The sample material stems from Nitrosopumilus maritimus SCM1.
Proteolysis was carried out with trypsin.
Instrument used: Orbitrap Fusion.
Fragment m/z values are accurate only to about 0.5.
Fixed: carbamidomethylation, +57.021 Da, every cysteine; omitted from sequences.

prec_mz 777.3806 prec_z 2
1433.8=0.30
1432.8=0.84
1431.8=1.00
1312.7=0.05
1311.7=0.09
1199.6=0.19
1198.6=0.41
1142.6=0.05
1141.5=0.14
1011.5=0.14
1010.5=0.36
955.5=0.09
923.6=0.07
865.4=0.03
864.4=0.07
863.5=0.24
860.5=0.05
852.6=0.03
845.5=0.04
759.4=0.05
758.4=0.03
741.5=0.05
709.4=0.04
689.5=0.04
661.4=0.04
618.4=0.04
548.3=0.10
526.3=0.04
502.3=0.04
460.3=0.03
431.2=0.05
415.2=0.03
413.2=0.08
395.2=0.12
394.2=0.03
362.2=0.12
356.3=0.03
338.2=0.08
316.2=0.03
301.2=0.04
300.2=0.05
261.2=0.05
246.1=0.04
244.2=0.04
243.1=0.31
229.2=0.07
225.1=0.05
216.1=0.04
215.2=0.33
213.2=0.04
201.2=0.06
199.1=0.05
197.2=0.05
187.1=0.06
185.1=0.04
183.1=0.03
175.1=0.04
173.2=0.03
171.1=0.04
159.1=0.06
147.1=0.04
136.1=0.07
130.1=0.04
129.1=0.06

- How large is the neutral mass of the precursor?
  Neutral mass = 2 × (m/z − 1.00728) = 1552.747 Da.

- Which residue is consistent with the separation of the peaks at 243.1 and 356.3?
  The gap equals 113.2 and corresponds to leucine or isoleucine (L/I), which has a residue mass of 113.1.

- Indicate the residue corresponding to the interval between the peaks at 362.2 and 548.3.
  A difference of 186.1 is observed; it matches tryptophan (W), residue mass 186.1.

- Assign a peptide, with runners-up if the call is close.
  ELIGMFSPMWTNK
Conf.: high

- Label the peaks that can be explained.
  y1-H2O+ at 129.1, y1+ at 147.1, immonium W at 159.1, a2+ at 215.2, b2-H2O+ at 225.1, b2+ at 243.1, y2+ at 261.2, b3-H2O+ at 338.2, b3+ at 356.3, y3+ at 362.2, b4-H2O+ at 395.2, b4+ at 413.2, b5-H2O+ at 526.3, y4+ at 548.3, y5-H2O+ at 661.4, y6-H2O+ at 758.4, y6-NH3+ at 759.4, y7-H2O+ at 845.5, y7+ at 863.5, y7+ isotope at 864.4, y8+ at 1010.5, y8+ isotope at 1011.5, y9+ at 1141.5, y9+ isotope at 1142.6, y10+ at 1198.6, y10+ isotope at 1199.6, y11+ at 1311.7, y11+ isotope at 1312.7

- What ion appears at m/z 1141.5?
  Peak m/z 1141.5 -> y9+: the last 9 residues (MFSPMWTNK), charge 1+.

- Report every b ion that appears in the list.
  b2, b3 and b4.

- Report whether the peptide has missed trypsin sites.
  The peptide contains none.